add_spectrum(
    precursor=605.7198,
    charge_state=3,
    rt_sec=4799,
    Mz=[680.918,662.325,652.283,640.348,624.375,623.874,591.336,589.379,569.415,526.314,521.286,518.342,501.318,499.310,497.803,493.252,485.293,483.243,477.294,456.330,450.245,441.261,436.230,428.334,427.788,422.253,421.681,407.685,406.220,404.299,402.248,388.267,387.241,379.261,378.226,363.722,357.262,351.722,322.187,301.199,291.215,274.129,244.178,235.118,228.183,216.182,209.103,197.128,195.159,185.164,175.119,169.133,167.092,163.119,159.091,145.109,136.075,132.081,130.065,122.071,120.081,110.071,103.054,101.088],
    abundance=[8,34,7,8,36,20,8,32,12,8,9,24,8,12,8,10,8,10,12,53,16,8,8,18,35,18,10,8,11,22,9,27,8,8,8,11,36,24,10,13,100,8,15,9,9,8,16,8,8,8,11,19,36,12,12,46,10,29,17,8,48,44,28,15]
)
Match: (+144.10)-VIVIPVGIGPHANLK(+144.10)
Confidence in the match: near certain, 99%
Alternatives: n/a
Mods: an iTRAQ 4-plex tag on the N-terminus and an iTRAQ 4-plex tag on K15
Molecular formula: C80[13C]6H147N21[15N]2O19
Monoisotopic mass: 1814.1386 Da
Precursor error: -0.5 ppm
Explained intensity: 39%
Cleavages seen: 9 of 14
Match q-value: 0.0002
Measured neutral mass: 1814.138 Da
Order not shown by the fragments: P5-P10
Assignments:
291.215  y1
456.330  b3
145.109  tag ion
110.071  H immonium
357.262  b2
589.379  y4
518.342  y3
404.299  y2
623.874  y11++
428.334  a3
244.178  b1
569.415  b4
363.722  y5++
436.230  int. HANL
216.182  a1
501.318  y3-NH3

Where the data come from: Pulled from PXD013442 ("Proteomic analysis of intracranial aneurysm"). The material is from Homo sapiens. Conditions of this sample: material: brain vessel tissue; groups in itraq mix: control and three intracranial aneurysm subgroups (pooled). Digestion: trypsin. The spectra come from LTQ Orbitrap, and fragmentation was by HCD.